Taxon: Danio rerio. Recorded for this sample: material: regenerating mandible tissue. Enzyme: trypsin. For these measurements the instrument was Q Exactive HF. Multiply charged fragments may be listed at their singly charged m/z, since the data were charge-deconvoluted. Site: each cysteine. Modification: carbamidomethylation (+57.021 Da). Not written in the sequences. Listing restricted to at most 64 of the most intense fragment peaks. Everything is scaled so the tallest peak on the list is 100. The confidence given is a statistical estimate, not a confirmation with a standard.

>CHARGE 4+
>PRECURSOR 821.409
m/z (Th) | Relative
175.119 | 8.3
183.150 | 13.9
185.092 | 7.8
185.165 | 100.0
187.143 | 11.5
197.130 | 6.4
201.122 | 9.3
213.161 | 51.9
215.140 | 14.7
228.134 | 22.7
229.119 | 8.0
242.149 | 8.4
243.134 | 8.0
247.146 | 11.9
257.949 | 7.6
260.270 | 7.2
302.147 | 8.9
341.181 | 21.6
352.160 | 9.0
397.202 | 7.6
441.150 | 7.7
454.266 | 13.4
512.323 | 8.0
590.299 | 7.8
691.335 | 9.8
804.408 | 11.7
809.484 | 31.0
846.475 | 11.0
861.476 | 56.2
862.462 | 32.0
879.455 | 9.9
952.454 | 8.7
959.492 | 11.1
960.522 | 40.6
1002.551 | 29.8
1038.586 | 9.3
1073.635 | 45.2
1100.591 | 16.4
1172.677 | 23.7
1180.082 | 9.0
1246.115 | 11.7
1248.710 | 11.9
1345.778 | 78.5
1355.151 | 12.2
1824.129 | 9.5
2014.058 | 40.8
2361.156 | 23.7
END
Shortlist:
- IVTTCAFMCNAPLHEIHDGIGVMVQEVLK (confidence 0.60)
Observed mass: 3281.607 Da
Assignments: 185.165 (a2), 213.161 (b2), 2014.058 (y18), 1002.551 (y9), 1172.677 (y11), 228.134 (internal GIG), 846.475 (y7), 1180.082 (y21++)